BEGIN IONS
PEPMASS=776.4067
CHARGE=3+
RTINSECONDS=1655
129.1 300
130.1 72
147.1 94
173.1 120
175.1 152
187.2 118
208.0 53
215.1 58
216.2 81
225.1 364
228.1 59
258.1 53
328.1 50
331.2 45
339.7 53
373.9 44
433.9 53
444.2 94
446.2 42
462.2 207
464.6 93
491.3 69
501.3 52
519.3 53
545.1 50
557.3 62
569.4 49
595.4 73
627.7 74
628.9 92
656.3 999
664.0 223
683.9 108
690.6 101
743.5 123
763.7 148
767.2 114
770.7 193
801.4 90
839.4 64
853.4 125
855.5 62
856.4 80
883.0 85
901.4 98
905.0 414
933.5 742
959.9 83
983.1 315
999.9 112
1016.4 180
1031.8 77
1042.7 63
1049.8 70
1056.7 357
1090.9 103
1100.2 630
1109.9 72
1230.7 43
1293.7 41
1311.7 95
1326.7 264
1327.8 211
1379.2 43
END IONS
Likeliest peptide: KSFVGPGEVDGPGRVVQTSPSAR, probability 99%
Modified residues: none
Chemical formula: C100H163N31O33
Theoretical neutral mass: 2326.2030 Da
Mass error: -2.0 ppm
Explained intensity: 55%
Bonds covered: 11 of 22
Protein match: Centrosomal protein of 170 kDa protein B (Cep170b, Q80U49)
Protein positions: 801-823
Order taken from the database: G7-E8, G11-Q17, T18-A22
Fragment ions:
175.1 → y1
216.2 → b2
228.1 → y2-H2O
444.2 → b4-H2O
462.2 → b4
491.3 → a5
501.3 → b5-H2O
519.3 → b5
656.3 → y13++
763.7 → y15++
770.7 → parent-H2O+++
855.5 → b17++
856.4 → y17++
901.4 → b9
905.0 → y18++
933.5 → y19++
983.1 → y20++
1016.4 → b10
1056.7 → y21++
1100.2 → y22++
1311.7 → y13

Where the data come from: The biological source of the sample is Mus musculus. Recorded for this sample: strain: Swiss; material: brain synaptic membrane fraction; time: postnatal day 15; extract: co-immunoprecipitation, on-bead tryptic digest. Proteins were subjected to digestion with trypsin. The measurements used Orbitrap Fusion as the mass spectrometer and HCD for fragmentation. Fragment m/z values are accurate only to about 0.5.